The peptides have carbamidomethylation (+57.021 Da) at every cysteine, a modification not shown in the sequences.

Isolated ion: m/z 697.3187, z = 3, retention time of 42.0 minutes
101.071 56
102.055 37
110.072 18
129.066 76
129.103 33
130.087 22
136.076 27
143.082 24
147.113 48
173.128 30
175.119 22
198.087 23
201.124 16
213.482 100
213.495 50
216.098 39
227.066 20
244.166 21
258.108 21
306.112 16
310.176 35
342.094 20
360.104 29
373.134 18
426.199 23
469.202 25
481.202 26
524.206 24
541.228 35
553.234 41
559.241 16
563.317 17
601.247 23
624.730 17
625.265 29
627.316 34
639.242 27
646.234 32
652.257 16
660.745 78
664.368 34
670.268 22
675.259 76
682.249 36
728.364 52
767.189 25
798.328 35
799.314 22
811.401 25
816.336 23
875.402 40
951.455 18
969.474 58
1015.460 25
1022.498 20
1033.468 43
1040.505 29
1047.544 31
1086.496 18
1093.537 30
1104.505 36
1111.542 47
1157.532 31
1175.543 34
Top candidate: GAEDDLNTVAAGTM[Oxidation]TGM[Oxidation]LYK 99%
Modified residues: oxidation on M14 and oxidation on M17
Precursor mass error: -0.0 ppm
Share of listed intensity explained: 51%
Backbone bonds with an ion: 13 of 19
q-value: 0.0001
Interpreted peaks: [(129.066, "b2"), (969.474, "y9-CH4SO"), (101.071, "a2"), (728.364, "y6"), (147.113, "y1"), (1111.542, "y11-CH4SO"), (1033.468, "y9"), (875.402, "y7"), (102.055, "Imm-E"), (1104.505, "y10"), (310.176, "y2"), (798.328, "b8-H2O"), (1175.543, "y11"), (627.316, "y5"), (664.368, "y6-CH4SO"), (129.103, "y1-H2O"), (1157.532, "y11-H2O"), (1040.505, "y10-CH4SO"), (360.104, "int. EDD"), (136.076, "Imm-Y"), (811.401, "y7-CH4SO"), (1015.460, "y9-H2O"), (816.336, "b8"), (601.247, "b6"), (799.314, "b8-NH3"), (130.087, "y1-NH3"), (258.108, "b3"), (342.094, "int. EDD-H2O"), (1086.496, "y10-H2O"), (373.134, "b4"), (563.317, "y5-CH4SO"), (306.112, "int. GTM[Oxidation]")]

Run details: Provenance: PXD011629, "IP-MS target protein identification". Sample conditions: material: SDS-PAGE gel band of immunoprecipitate; treatment: immunoprecipitation with monoclonal antibody; extract: antibody pull-down, in-gel digest. The proteins had been digested by trypsin. Precursors were fragmented using HCD.